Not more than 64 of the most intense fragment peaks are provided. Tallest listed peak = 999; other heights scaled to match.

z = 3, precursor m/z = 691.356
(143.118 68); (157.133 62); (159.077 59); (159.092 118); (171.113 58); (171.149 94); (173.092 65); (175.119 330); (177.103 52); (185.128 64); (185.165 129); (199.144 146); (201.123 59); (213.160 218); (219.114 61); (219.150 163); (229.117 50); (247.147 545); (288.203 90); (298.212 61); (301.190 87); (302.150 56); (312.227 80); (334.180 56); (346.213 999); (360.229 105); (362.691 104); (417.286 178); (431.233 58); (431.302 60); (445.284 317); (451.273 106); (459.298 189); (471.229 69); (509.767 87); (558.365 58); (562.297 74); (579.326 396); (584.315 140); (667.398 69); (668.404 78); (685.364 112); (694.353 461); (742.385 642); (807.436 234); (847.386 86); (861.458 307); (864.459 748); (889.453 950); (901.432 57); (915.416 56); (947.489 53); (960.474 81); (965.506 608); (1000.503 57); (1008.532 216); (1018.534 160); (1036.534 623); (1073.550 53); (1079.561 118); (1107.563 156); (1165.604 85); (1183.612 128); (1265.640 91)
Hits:
* REQGLTGFFATGLDQYLR - 99%
Mods: none; Bonds covered: 12 of 17; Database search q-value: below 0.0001; Protein's organism: Frankia alni
Interpreted peaks: 889.453 (b8), 864.459 (y7), 742.385 (b7), 1036.534 (parent++), 965.506 (y8), 694.353 (y5), 579.326 (y4), 175.119 (y1), 861.458 (a8), 807.436 (y6), 1018.534 (y9-H2O), 1107.563 (b10), 584.315 (b5), 1183.612 (y10), 1079.561 (a10), 685.364 (b6), 362.691 (b7-H2O++), 1265.640 (b12), 288.203 (y2), 1165.604 (y10-H2O), 562.297 (y4-NH3), 471.229 (b4), 143.118 (internal GL-CO), 173.092 (internal AT), 219.114 (internal FA), 201.123 (internal LD-CO), 159.077 (internal TG), 171.113 (internal GL), 334.180 (b6-H2O++), 947.489 (y8-H2O), 229.117 (internal LD)

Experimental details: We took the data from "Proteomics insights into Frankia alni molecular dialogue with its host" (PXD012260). Derived from Frankia alni ACN14a. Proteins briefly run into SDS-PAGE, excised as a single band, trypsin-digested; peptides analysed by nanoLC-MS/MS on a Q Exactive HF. Sample conditions: strain: ACN14a. The peptides come from proteins digested with trypsin.